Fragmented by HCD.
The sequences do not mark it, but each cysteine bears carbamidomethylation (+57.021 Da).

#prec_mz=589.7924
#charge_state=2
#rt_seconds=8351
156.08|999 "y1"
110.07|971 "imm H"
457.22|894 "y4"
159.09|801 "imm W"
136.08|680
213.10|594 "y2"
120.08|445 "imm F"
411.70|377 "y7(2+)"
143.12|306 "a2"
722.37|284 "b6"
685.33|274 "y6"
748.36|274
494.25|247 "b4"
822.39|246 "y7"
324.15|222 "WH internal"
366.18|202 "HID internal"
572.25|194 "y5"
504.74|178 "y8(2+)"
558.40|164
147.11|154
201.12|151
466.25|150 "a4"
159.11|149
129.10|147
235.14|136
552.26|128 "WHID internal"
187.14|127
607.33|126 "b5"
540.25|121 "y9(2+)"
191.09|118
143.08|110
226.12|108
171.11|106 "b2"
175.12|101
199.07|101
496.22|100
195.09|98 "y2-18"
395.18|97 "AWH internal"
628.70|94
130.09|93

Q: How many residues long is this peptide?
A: It has 10 residues.

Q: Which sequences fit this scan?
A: VAWHIDPFGH
Confidence: confident

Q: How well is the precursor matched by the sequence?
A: The error is +2.9 ppm relative to the theoretical m/z of 589.7907.

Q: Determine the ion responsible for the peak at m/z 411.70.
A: The peak at m/z 411.70 is assigned to y7(2+), which represents the last 7 residues (HIDPFGH), charge 2+.

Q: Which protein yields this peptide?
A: Lysosomal alpha-mannosidase (MAN2B1, O00754), residues 191 to 200.